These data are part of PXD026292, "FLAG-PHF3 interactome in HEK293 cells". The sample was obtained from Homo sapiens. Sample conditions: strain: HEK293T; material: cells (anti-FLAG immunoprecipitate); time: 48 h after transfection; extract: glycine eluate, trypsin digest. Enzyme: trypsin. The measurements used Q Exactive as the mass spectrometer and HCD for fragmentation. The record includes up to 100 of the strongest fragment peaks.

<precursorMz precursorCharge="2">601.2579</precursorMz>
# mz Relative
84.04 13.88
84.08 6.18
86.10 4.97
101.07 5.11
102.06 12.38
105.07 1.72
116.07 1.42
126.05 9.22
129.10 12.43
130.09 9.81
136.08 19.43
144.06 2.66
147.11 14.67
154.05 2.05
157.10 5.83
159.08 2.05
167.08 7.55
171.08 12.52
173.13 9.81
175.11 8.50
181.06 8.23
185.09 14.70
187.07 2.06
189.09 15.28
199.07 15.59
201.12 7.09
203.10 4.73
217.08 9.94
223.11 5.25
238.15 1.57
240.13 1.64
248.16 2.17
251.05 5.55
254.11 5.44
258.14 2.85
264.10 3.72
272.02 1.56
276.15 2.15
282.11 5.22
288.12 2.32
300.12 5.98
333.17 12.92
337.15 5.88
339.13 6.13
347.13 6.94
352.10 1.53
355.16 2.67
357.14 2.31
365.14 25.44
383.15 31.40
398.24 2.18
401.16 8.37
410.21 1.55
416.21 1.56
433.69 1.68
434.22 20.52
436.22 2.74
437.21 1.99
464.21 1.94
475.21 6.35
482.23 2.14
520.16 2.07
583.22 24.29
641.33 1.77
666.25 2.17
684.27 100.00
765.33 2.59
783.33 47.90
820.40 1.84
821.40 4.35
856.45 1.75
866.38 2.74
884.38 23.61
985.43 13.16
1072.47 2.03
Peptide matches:
* ESTTVTC[+45.9877]TGEK (confidence 99%)
Molecular formula: C46H80N12O21S2 | Theoretical neutral mass: 1200.5002 Da | Precursor error: +0.8 ppm | Share of listed intensity explained: 67% | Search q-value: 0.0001 | Source protein: PHD finger protein 3 (PHF3, Q92576) | Location: 879-889 | Protein's organism: Homo sapiens | Observed mass: 1200.501 Da | Order not fixed by the main ion series: none
Fragment matches: 684.27 [y6]; 783.33 [y7]; 583.22 [y5]; 884.38 [y8]; 434.22 [y4]; 199.07 [b2-18]; 189.09 [a2]; 185.09 [int TT-18]; 147.11 [y1]; 84.04 [Imm-E-18]; 985.43 [y9]; 333.17 [y3]; 129.10 [y1-18]; 102.06 [a1]; 217.08 [b2]; 130.09 [y1-17]; 173.13 [int TV-28]; 175.11 [int TT-28]; 401.16 [b4-18]; 201.12 [int TV]; 84.08 [Imm-K-17]; 300.12 [b3-18]; 251.05 [int TC[+45.9877]]; 203.10 [int TT]; 258.14 [y2-18]; 866.38 [y8-18]; 765.33 [y7-18]; 288.12 [int TGE]; 666.25 [y6-18]; 276.15 [y2]; 187.07 [int GE]; 159.08 [int TG]; 1072.47 [y10]; 433.69 [y8-18^2]; 416.21 [y4-18]; 352.10 [int TC[+45.9877]T]